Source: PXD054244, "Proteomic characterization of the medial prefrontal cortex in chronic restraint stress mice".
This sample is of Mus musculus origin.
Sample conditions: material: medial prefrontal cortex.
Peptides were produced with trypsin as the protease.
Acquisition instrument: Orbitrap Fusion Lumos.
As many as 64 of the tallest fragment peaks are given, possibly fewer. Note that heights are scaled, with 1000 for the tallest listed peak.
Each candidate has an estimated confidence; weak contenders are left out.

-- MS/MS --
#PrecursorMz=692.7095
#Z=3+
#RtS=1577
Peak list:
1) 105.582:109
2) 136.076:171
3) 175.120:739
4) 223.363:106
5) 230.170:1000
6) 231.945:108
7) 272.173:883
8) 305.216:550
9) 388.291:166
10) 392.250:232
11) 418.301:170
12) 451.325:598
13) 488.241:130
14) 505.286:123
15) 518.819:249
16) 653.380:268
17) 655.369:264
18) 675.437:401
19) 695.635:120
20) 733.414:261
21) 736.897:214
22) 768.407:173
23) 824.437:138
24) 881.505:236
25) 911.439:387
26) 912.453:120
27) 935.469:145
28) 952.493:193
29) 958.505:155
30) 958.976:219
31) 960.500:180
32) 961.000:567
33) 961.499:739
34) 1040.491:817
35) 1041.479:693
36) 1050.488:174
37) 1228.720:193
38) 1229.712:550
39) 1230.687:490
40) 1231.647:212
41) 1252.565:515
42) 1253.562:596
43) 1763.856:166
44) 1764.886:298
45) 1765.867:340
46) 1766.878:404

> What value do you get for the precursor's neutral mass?
It is 2075.107 Da, since (m/z − 1.00728) × 3 gives that value.

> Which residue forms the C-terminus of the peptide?
Residue: arginine (R).

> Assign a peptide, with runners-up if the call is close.
(tmtpro)-SK(tmtpro)PDEGSYVC(cam)VAR
Match confidence: almost certain

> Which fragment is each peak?
y9	1040.49
y1	175.12
y11 13C	1253.56
tag ion	305.22
y11	1252.57
y8	911.44
b7++	655.37
b4++	518.82
b1	392.25
b8++	736.90
imm. Y	136.08

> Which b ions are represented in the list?
b1, b4, b7 and b8.

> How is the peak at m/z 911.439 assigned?
m/z 911.439 is assigned as y8, that is, the last 8 residues (GSYVCVAR), charge 1+.

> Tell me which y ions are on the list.
y1, y8, y9 and y11.

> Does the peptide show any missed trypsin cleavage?
Count: 0.